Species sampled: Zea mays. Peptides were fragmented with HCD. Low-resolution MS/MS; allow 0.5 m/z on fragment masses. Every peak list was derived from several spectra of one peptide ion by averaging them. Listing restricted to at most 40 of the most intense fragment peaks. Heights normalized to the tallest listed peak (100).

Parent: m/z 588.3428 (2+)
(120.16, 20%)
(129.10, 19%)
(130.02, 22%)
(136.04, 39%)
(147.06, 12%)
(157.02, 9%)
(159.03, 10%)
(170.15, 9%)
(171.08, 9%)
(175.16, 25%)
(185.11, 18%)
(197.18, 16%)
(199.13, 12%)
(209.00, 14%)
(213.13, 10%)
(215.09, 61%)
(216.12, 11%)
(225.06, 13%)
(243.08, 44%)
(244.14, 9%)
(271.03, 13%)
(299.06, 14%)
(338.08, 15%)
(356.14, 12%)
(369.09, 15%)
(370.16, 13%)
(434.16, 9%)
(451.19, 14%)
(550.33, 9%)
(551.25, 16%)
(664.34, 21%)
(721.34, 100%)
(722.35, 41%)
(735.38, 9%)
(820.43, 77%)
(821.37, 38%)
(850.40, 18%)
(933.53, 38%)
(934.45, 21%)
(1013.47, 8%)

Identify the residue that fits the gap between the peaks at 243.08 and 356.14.
The observed gap, 113.06, agrees with the residue mass of leucine or isoleucine (L/I), 113.08.

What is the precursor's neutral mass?
From (m/z − 1.00728) × 2 we get 1174.671 Da.

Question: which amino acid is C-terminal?
It is arginine (R).

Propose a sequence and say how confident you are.
ELIVGNVYLR
How sure: secure, 99%
Lower-ranked matches: -

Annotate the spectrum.
y1 175.16, y3 451.19, y4 550.33, y5 664.34, y6 721.34, y7 820.43, y8 933.53, b2 243.08, b3 356.14, y1-18 157.02, y3-17 434.16, b2-18 225.06, b3-18 338.08, a2 215.09, imm Y 136.04, y6 isotope 722.35, y7 isotope 821.37, y8 isotope 934.45

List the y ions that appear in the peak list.
y1, y3, y4, y5, y6, y7 and y8.

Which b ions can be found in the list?
b2 and b3.

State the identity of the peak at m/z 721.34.
The annotation at m/z 721.34 is y6, which stands for the last 6 residues (GNVYLR), charge 1+.

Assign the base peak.
The ion y6 gives the peak at m/z 721.34; it corresponds to the last 6 residues (GNVYLR), charge 1+.